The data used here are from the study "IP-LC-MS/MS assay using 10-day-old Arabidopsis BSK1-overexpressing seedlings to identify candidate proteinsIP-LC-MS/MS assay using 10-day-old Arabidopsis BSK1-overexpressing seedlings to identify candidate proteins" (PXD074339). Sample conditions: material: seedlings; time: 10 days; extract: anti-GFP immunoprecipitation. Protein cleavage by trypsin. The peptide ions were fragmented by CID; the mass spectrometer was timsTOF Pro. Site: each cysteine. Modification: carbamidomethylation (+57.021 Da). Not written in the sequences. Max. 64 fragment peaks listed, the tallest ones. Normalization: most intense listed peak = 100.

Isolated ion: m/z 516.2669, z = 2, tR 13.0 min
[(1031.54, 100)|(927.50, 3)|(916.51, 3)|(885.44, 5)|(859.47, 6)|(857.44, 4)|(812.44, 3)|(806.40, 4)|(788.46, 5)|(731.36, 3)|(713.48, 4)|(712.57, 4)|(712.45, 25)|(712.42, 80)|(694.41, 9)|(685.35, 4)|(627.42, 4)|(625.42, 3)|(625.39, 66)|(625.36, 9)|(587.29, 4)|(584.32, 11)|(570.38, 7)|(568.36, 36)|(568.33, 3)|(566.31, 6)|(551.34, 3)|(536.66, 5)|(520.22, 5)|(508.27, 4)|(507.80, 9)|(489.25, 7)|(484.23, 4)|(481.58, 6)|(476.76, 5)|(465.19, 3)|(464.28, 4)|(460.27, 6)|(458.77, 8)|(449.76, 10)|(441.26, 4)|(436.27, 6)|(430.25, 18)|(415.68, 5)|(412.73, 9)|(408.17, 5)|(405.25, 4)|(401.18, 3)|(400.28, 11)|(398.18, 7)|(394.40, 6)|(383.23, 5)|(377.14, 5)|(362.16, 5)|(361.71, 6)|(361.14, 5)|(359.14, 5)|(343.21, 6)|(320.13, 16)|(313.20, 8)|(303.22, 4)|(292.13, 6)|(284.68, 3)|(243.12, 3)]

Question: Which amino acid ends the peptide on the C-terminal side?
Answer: K = lysine.

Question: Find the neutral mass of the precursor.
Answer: With 1.00728 as the proton mass, (m/z − 1.00728) × 2 = 1030.519 Da.

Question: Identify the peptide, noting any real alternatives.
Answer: DGFSGPAPRK
ID confidence: 99%

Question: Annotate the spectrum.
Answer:
284.68 y5(2+)
292.13 a3
303.22 y2
313.20 y6(2+)
320.13 b3
400.28 y3
430.25 y8(2+)
449.76 y9-H2O(2+)
551.34 y5-NH3
568.36 y5
625.39 y6
694.41 y7-H2O
712.42 y7
885.44 b9
916.51 y9
1031.54 p